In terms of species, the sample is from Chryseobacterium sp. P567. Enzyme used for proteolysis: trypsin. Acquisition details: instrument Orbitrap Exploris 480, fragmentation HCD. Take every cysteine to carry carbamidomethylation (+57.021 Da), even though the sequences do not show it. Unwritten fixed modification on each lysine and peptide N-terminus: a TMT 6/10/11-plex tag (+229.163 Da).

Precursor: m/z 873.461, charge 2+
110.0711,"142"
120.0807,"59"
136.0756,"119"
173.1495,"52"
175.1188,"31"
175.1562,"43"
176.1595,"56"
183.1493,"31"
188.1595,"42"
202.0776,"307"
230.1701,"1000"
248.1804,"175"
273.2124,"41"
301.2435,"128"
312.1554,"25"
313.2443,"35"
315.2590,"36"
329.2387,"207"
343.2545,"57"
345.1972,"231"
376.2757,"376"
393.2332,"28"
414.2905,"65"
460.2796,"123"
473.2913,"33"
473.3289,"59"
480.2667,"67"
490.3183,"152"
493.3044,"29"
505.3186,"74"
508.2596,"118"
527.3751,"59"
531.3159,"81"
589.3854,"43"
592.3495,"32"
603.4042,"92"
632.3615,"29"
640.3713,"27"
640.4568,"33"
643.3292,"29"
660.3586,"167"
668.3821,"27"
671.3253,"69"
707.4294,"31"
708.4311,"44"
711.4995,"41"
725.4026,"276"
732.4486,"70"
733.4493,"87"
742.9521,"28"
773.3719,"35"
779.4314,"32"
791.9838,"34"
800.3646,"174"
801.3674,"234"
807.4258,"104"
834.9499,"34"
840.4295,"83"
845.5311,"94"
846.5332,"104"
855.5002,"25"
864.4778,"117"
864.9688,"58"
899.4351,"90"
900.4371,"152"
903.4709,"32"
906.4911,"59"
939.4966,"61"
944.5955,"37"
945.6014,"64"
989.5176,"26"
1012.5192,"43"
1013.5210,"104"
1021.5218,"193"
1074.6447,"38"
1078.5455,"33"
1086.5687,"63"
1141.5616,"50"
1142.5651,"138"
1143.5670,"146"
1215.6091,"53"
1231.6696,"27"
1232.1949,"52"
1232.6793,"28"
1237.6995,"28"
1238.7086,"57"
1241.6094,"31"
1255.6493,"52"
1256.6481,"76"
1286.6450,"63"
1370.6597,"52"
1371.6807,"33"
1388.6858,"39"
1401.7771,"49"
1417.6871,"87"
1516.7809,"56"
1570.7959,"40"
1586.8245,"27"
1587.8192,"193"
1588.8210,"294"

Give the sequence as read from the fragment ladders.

Precursor m/z 873.461 at 2+ works out to 1744.907 Da neutral mass.

y ions: C-terminus first, starting mass water plus a proton (19.018):
y1 376.2757: +357.2579 = K(+229.16)
y2 505.3186: +129.0429 = E
y3 668.3821: +163.0635 = Y
y4 725.4026: +57.0205 = G
y5 840.4295: +115.0269 = D
y6 939.4966: +99.0671 = V
y7 1086.5687: +147.0721 = F
y8 1215.6091: +129.0404 = E
y9 1286.6450: +71.0359 = A
y10 1417.6871: +131.0421 = M
From the last y ion up to MH+: 328.23 = V with the terminal +229.16

b-ion series, N-terminus onward, starting at 1.007 (a proton):
b1 329.2387: +328.2314 = V with the terminal +229.16
b2 460.2796: +131.0409 = M
b3 531.3159: +71.0363 = A
b4 660.3586: +129.0427 = E
b5 807.4258: +147.0672 = F
b6 906.4911: +99.0653 = V
b7 1021.5218: +115.0307 = D
b8 1078.5455: +57.0237 = G
b9 1241.6094: +163.0639 = Y
b10 1370.6597: +129.0503 = E
Delta (MH+ - H2O - last b): 357.24 = K(+229.16)

The matched peptide is VMAEFVDGYEK, calculated mass 1744.911 Da.

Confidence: near certain, 99%
Assignments: 120.08 = imm. F; 136.08 = imm. Y; 230.17 = cleaved tag; 301.24 = a1; 329.24 = b1; 376.28 = y1; 460.28 = b2; 505.32 = y2; 531.32 = b3; 632.36 = a4; 660.36 = b4; 668.38 = y3; 725.40 = y4; 779.43 = a5; 807.43 = b5; 840.43 = y5; 906.49 = b6; 939.50 = y6; 1021.52 = b7; 1078.55 = b8; 1086.57 = y7; 1215.61 = y8; 1241.61 = b9; 1286.65 = y9; 1370.66 = b10; 1417.69 = y10